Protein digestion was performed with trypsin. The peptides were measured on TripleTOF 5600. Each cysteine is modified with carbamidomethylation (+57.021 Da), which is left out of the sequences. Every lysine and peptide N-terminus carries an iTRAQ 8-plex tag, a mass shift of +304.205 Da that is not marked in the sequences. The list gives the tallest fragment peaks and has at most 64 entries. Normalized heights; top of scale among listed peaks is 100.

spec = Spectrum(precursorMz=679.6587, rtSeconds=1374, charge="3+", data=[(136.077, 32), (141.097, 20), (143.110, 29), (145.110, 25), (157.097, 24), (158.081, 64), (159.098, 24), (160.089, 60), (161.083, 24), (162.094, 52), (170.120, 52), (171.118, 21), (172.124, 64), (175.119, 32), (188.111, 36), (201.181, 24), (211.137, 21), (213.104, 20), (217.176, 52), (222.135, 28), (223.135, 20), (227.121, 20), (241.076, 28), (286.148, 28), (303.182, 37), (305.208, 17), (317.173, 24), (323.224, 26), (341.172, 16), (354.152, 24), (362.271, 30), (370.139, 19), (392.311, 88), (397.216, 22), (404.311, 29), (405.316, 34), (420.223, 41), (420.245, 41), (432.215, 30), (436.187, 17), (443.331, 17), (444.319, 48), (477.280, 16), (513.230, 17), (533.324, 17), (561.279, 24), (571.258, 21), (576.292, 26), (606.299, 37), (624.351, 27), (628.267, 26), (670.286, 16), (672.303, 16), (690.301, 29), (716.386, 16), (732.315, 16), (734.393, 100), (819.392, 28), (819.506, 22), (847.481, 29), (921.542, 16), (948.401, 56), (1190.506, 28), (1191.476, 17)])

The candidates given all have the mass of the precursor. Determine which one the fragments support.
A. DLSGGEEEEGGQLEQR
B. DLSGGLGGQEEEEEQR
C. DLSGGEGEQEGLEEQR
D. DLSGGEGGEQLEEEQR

It's B: DLSGGLGGQEEEEEQR. Ion matches (b and y): 6 for A, 10 for B, 6 for C and 7 for D.

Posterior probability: 0.99
Peak labels: 175.119 y(1), 286.148 y(2)-NH3, 303.182 y(2), 420.245 b(1), 432.215 y(3), 533.324 b(2), 672.303 y(5)-H2O, 690.301 y(5), 716.386 b(5)-H2O, 734.393 b(5), 847.481 b(6), 948.401 y(7), 1190.506 y(10)